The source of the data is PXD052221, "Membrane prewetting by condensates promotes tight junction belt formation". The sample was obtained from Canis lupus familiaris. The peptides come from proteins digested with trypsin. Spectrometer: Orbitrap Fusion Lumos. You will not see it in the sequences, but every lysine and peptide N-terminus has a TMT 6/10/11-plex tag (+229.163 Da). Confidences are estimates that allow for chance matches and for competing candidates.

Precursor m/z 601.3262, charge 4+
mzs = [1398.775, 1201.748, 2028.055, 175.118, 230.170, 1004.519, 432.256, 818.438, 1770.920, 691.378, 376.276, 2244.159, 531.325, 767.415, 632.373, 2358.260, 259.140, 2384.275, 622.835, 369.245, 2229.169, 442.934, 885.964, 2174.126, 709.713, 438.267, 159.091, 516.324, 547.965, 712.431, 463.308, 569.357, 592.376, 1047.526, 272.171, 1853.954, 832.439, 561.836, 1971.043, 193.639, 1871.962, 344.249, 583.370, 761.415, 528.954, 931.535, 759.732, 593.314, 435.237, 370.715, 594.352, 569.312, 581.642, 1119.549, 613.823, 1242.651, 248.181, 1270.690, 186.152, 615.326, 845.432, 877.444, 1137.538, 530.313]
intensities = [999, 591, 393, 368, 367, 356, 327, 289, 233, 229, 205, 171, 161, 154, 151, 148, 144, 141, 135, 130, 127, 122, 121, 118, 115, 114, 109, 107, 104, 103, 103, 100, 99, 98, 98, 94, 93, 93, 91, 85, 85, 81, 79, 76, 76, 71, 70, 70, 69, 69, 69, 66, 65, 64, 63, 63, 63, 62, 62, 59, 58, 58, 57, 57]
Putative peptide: RPQEEGKDWGETVGVTR
Conf.: secure, 99%
Also possible: nothing close
Modified residues: only the fixed ones | Calculated mass: 2401.2756 Da | Explained intensity: 59% | Bonds covered: 13 of 16 | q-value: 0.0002 | Order not shown by the fragments: P2-E4, G6-K7
Annotation: 159.091: imm. W, 175.118: y1, 193.639: b1^2, 230.170: intact tag, 259.140: y2-NH3, 370.715: b4^2, 432.256: y4, 435.237: b5^2, 528.954: b9^3, 530.313: int GKD, 531.325: y5, 547.965: b10^3, 594.352: b3-NH3, 632.373: y6, 691.378: b8-NH3^2, 709.713: b15^3, 761.415: y7, 767.415: y12^2, 818.438: y8, 877.444: b11-NH3^2, 885.964: b11^2, 1004.519: y9, 1119.549: y10, 1398.775: b8, 1770.920: b11, 1853.954: b12-H2O, 1871.962: b12, 1971.043: b13, 2028.055: b14